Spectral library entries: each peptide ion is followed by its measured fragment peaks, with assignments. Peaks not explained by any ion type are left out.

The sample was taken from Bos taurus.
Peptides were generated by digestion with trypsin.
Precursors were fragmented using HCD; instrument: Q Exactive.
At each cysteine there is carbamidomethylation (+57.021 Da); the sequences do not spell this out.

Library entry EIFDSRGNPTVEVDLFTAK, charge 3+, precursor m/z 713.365
(147.113,17) [y(1)],(200.139,11) [y(2)-H2O],(201.123,23) [y(2)-NH3],(215.139,100) [a(2)],(218.150,10) [y(2)],(225.123,10) [b(2)-H2O],(229.117,26) [VE internal],(243.134,25) [b(2)],(319.198,14) [y(3)],(466.267,12) [y(4)]
(550.264,11) [b(10)-H2O 2+],(579.352,23) [y(5)],(694.372,20) [y(6)],(793.446,29) [y(7)],(817.425,16) [y(15) 2+],(874.946,17) [y(16) 2+],(901.417,45) [b(8)-H2O],(905.467,13) [y(8)-NH3],(919.428,21) [b(8)],(922.484,64) [y(8)]
(948.480,83) [y(17) 2+],(1021.560,40) [y(9)],(1099.517,10) [b(10)-H2O]
Match probability: 0.99

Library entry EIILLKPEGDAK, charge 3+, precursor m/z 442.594
(147.113,30) [y(1)],(201.123,10) [y(2)-NH3],(215.139,59) [a(2)],(218.150,46) [y(2)],(225.124,9) [b(2)-H2O],(243.135,11) [b(2)],(338.207,14) [b(3)-H2O],(372.697,20) [y(7) 2+],(390.200,8) [y(4)],(399.150,19) [PEGD internal]
(429.240,14) [y(8) 2+],(485.783,40) [y(9) 2+],(542.325,16) [y(10) 2+],(598.284,9) [y(6)-H2O],(616.294,100) [y(6)],(744.389,23) [y(7)],(857.474,16) [y(8)]
Match probability: 0.99

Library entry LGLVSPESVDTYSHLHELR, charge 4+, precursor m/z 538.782
(143.118,13) [a(2)],(157.098,13) [SP-CO internal],(159.113,38) [VS-CO internal],(171.113,28) [b(2)],(175.119,33) [y(1)],(185.092,17) [SP internal],(185.165,23) [LV-CO internal],(187.108,21) [VS internal],(213.161,15) [LV internal],(227.102,19) [PE internal]
(251.150,14) [HL internal],(270.182,18) [GLV internal],(284.199,25) [b(3)],(288.204,38) [y(2)],(314.135,24) [SPE internal],(402.727,18) [y(6) 2+],(417.248,16) [y(3)],(446.241,16) [y(7) 2+],(470.301,15) [b(5)],(527.775,24) [y(8) 2+]
(554.306,44) [y(4)],(561.609,41) [y(14) 3+],(578.299,45) [y(9) 2+],(626.802,15) [y(10)-H2O 2+],(635.814,100) [y(10) 2+],(667.387,31) [y(5)],(685.344,20) [y(11) 2+],(728.870,49) [y(12) 2+],(765.416,14) [b(8)-H2O],(793.388,14) [y(13) 2+]
(793.894,21) [y(13) 2+ M+1],(804.448,23) [y(6)],(832.903,24) [y(14)-H2O 2+],(841.900,16) [y(14) 2+],(885.431,14) [y(15) 2+],(891.481,30) [y(7)],(1054.545,18) [y(8)]
Match probability: 0.99